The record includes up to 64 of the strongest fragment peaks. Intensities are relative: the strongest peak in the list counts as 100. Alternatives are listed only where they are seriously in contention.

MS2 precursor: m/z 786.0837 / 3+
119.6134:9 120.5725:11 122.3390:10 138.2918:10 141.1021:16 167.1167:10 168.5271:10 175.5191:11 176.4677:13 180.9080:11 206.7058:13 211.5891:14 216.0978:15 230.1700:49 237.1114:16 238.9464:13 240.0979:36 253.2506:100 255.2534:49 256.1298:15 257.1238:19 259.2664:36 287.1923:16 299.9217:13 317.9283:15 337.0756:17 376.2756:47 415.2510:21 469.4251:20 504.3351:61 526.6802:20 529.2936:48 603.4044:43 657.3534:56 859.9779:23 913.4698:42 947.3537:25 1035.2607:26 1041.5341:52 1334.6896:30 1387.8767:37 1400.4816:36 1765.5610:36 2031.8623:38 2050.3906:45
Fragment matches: 504.3351 y_2 | 657.3534 b_4 | 1041.5341 b_7 | 230.1700 cleaved tag | 529.2936 b_3 | 376.2756 y_1 | 603.4044 y_3 | 913.4698 b_6 | 415.2510 b_2 | 287.1923 b_1 | 256.1298 int PAS
Sequences that fit: {"(+229.16)-GQNQQQQPASSQNQVQK(+229.16)": "99%"}
PTMs: a TMT 6/10/11-plex tag on the N-terminus and a TMT 6/10/11-plex tag on K17
Chemical formula: C91[13C]8H164N30[15N]2O34
Calculated mass: 2355.2297 Da
Error: -0.2 ppm
Bonds covered: 9 of 16
Protein's organism: Pisum sativum

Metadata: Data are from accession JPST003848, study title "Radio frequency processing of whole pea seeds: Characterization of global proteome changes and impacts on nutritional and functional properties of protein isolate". The sample originates from Lathyrus oleraceus subsp. oleraceus. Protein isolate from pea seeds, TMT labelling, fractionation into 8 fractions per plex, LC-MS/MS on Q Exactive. Sample conditions: material: seed protein isolate. The protease used was trypsin. Instrument = Q Exactive.